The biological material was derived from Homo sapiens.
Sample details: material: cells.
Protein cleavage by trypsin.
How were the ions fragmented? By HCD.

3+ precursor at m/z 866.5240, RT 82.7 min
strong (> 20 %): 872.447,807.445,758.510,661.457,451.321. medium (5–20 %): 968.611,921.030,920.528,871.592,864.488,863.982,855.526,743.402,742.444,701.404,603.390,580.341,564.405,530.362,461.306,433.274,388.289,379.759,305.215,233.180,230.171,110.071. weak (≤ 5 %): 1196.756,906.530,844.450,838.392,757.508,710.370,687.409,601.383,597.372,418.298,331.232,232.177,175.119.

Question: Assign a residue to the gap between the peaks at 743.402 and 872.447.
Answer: The gap equals 129.045 and corresponds to glutamate (E), which has a residue mass of 129.043.

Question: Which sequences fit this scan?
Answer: [TMTpro]-QFYEPK[TMTpro]PDLLPPLK[TMTpro]
Assignment confidence: 0.99

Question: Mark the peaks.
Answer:
y1	451.321
y2	564.405
y3	661.457
y3^2	331.232
y4	758.510
y4^2	379.759
y5	871.592
y8	1196.756
b1	433.274
b2	580.341
b3	743.402
b4	872.447
b6^2	701.404
b8^2	807.445
b9^2	863.982
b10^2	920.528
a4	844.450
int PK[TMTpro]	530.362
int PK[TMTpro]PD	742.444
int PK[TMTpro]PDL	855.526
int PK[TMTpro]PDLL	968.611
whole tag	305.215
b9^2 iso1	864.488
b10^2 iso1	921.030

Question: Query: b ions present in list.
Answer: b1, b2, b3, b4, b6, b8, b9 and b10.